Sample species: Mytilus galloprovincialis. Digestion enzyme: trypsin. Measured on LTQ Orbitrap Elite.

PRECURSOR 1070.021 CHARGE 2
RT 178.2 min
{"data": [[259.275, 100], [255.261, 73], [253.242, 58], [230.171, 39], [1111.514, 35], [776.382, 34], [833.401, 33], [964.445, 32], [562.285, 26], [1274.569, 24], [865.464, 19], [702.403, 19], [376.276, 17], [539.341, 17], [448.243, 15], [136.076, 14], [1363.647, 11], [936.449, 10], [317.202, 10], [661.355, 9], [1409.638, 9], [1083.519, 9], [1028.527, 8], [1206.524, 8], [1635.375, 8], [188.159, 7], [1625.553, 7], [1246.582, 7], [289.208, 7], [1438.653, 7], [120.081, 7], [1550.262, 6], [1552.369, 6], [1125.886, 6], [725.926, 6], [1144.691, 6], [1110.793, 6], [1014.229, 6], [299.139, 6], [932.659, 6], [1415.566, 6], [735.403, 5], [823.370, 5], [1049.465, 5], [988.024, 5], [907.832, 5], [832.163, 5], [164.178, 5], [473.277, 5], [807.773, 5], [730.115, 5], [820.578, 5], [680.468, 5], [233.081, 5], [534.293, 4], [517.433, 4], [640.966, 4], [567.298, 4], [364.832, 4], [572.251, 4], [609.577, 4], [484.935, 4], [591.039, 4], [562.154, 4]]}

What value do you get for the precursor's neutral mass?
2138.027 Da, where the mass equals 2 times (m/z − 1.00728).

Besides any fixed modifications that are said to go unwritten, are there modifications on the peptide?
Yes, this peptide carries a TMT 6/10/11-plex tag on the N-terminus and a TMT 6/10/11-plex tag on K13.

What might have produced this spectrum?
1. (tmt)-SMNVDGMFYYYYK(tmt)	99%

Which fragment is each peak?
[(120.081, "imm F"), (136.076, "imm Y"), (230.171, "intact tag"), (289.208, "a1"), (317.202, "b1"), (376.276, "y1"), (448.243, "b2"), (534.293, "a3"), (539.341, "y2"), (562.285, "b3"), (661.355, "b4"), (702.403, "y3"), (776.382, "b5"), (833.401, "b6"), (865.464, "y4"), (936.449, "a7"), (964.445, "b7"), (1028.527, "y5"), (1083.519, "a8"), (1111.514, "b8"), (1246.582, "a9"), (1274.569, "b9"), (1363.647, "y8")]

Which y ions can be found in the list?
y1, y2, y3, y4, y5 and y8.

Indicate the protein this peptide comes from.
thiopurine S-methyltransferase (MGAL_10B062599, A0A8B6DL36), residues 199 to 211; the same sequence is also encoded elsewhere (other genes: 1).